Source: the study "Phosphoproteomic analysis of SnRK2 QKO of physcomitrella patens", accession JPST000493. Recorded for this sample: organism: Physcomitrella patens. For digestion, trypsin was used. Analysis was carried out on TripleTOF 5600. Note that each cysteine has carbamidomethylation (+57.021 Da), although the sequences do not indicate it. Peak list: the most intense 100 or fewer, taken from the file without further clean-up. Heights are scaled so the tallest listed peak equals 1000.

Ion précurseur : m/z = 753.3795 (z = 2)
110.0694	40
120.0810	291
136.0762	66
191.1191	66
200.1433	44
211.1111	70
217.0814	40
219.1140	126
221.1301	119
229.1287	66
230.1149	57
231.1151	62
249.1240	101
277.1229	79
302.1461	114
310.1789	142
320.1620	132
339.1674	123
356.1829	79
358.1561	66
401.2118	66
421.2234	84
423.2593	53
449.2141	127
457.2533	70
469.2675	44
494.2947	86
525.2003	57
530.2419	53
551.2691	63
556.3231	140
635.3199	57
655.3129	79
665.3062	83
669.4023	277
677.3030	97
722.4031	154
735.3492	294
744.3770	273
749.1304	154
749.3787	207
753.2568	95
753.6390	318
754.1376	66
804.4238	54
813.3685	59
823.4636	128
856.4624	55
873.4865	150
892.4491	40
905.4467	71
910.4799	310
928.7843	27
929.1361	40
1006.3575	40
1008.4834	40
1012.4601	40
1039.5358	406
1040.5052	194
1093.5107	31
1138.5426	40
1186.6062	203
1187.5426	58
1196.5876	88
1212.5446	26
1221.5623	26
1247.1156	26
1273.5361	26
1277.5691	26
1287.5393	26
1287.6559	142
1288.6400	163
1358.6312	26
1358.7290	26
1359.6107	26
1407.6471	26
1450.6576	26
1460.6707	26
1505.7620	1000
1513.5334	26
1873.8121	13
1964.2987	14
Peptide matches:
  FATFESTVEAIYK	high
Modified residues: none | Monoisotopic mass: 1504.7450 Da | Precursor error: -0.3 ppm | Explained intensity: 47% | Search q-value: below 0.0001 | Measured neutral mass: 1504.744 Da
Annotated peaks:
1505.7620 parent
1039.5358 y9
910.4799 y8
120.0810 Imm-F
744.3770 parent-H2O++
1186.6062 y10
722.4031 y6
1287.6559 y11
310.1789 y2
320.1620 b3
823.4636 y7
449.2141 b4-H2O
219.1140 b2
302.1461 b3-H2O
1196.5876 b11
494.2947 y4
665.3062 b6-H2O
136.0762 Imm-Y
191.1191 a2
635.3199 y11-H2O++
423.2593 y3
1012.4601 b9